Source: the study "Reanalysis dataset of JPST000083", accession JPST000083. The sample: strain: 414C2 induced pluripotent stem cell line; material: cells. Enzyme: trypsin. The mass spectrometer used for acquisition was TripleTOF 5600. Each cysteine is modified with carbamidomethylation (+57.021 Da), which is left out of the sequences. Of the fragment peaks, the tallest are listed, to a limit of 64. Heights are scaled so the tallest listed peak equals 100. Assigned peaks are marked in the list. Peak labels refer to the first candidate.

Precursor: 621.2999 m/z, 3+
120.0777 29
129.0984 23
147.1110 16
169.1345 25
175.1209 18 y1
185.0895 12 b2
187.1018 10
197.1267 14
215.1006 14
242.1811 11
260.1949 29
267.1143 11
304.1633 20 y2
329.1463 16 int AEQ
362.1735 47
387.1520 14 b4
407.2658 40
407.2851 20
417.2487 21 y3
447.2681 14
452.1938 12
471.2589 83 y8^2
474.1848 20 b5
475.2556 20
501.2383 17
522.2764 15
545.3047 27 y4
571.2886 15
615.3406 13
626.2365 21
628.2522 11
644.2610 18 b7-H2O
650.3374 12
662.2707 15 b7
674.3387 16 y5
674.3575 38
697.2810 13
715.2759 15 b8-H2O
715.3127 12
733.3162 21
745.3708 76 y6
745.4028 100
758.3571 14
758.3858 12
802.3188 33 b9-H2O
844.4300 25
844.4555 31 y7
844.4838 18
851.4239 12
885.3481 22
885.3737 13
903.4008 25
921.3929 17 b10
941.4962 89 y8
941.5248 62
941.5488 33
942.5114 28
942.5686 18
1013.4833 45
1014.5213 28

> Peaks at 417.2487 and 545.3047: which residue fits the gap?
The distance between the peaks is 128.0560, which fits the residue mass of glutamine (Q), 128.0586.

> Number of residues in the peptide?
Residues: 18.

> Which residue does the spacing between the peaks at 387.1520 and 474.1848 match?
The spacing comes out at 87.0328. That corresponds to serine (S), residue mass 87.0320.

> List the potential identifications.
{"SPSDSSTASTPVAEQIER": 0.99}

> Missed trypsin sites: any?
There are none.

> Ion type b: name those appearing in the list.
b2, b4, b5, b7 and b10.

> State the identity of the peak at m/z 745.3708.
The signal at m/z 745.3708 is annotated y6: the last 6 residues (AEQIER), charge 1+.